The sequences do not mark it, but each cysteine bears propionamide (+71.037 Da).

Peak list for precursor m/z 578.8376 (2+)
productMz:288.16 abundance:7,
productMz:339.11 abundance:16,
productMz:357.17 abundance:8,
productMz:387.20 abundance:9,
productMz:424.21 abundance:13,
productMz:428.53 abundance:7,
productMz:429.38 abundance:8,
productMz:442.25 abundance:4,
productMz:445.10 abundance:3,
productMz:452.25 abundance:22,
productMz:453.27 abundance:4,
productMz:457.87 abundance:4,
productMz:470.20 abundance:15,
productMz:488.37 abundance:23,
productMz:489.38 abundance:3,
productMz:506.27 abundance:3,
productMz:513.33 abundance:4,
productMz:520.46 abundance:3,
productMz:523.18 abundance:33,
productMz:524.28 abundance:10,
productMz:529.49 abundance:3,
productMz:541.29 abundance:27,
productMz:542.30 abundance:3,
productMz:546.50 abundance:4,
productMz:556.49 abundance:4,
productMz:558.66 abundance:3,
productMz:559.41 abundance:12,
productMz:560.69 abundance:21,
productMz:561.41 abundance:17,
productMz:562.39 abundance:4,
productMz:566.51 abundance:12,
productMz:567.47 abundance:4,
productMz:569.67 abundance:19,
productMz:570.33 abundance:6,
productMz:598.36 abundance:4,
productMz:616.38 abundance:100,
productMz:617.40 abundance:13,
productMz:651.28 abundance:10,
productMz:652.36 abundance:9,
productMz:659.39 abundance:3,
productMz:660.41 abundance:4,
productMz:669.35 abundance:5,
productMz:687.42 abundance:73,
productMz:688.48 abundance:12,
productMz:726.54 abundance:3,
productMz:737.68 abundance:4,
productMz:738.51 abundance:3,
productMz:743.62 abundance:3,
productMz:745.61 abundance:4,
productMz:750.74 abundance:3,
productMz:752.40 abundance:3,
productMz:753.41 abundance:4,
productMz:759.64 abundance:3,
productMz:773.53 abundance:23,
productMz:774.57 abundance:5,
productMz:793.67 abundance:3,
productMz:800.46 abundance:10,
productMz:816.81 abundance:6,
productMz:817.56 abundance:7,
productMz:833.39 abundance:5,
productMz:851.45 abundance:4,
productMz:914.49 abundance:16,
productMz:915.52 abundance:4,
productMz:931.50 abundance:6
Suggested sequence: ELNLAGATVLR [very strong]
Modified residues: none; Formula: C50H89N15O16; Monoisotopic mass: 1155.6612 Da; Precursor mass error: -0.5 ppm; Bond coverage: 8 of 10; Neutral mass: 1155.661 Da; Order not shown by the fragments: E1-L2, L10-R11
Peak assignments: 288.16 (y2), 387.20 (y3), 488.37 (y4), 559.41 (y5), 616.38 (y6), 687.42 (y7), 800.46 (y8), 914.49 (y9), 357.17 (b3), 470.20 (b4), 541.29 (b5), 339.11 (b3-H2O), 452.25 (b4-H2O), 523.18 (b5-H2O), 651.28 (b7-H2O), 752.40 (b8-H2O), 753.41 (b8-NH3), 851.45 (b9-H2O), 442.25 (a4), 513.33 (a5), 569.67 (p-H2O++), 489.38 (y4 iso1), 617.40 (y6 iso1), 688.48 (y7 iso1), 915.52 (y9 iso1)

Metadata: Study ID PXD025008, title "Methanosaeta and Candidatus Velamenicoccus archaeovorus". Experimental condition: run type: fraction series; organism: Methanosaeta and Candidatus Velamenicoccus archaeovorus (enrichment culture); material: cells; medium: methanogenic medium with limonene as carbon source; fraction: gel slice 10. Protein digestion was performed with trypsin. The instrument was LTQ Orbitrap Velos, and the fragmentation method was CID. Expect fragment mass errors of up to 0.5 m/z.